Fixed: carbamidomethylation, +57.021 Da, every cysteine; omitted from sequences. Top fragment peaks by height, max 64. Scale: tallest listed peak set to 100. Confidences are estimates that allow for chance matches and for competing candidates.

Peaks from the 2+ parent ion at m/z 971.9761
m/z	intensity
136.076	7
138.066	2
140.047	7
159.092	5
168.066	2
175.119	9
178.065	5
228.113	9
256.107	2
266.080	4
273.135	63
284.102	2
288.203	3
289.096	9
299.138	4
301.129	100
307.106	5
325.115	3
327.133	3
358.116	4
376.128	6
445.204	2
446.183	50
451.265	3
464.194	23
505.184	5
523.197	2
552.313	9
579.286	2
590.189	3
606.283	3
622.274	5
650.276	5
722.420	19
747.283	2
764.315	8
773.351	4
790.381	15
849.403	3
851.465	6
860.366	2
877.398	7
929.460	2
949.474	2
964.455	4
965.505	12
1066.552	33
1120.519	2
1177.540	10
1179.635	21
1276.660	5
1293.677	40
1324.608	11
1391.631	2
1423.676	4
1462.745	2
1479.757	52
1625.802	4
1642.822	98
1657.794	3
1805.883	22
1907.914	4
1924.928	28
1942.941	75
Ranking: {"HYYWNLTNEGITYLR": "high"}
Modifications: none
Calculated mass: 1941.9373 Da
Mass error: +0.2 ppm
Matched intensity: 81%
Cleavages seen: 13 of 14
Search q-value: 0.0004
Source protein: Plectin/eS10 N-terminal domain-containing protein (NEMVEDRAFT_v1g239161, A7RLM9)
Position in protein: 64-78
Precursor neutral mass: 1941.938 Da
Matched peaks: b2 (301.13), y13 (1642.82), parent (1942.94), a2 (273.14), y12 (1479.76), b3-H2O (446.18), y11 (1293.68), y9 (1066.55), b3 (464.19), y14 (1805.88), y10 (1179.64), y6 (722.42), y8 (965.51), y1 (175.12), y4 (552.31), b5 (764.32), Y immonium (136.08), b6 (877.40), y7 (851.47), a4 (622.27), W immonium (159.09), b4 (650.28), y11-NH3 (1276.66), y13-NH3 (1625.80), internal YY-CO (299.14), y3 (451.27), internal YY (327.13), y2 (288.20), a6 (849.40), b5-NH3 (747.28), y12-NH3 (1462.75), b6-NH3 (860.37), b11 (1391.63)

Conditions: Sample source (organism): Nematostella vectensis. The study compares proteomes, especially toxin abundances, across life stages of the sea anemone Nematostella vectensis. Unfertilized eggs (4 replicates) were re-run separately from other stages to avoid carry-over of abundant adult toxins, and one adult female sample was re-run for comparability with the earlier dataset. The protease used was trypsin. The mass spectrometer used for acquisition was Q Exactive. The peak lists were processed by MaxQuant, which moves fragments of known charge to their 1+ m/z.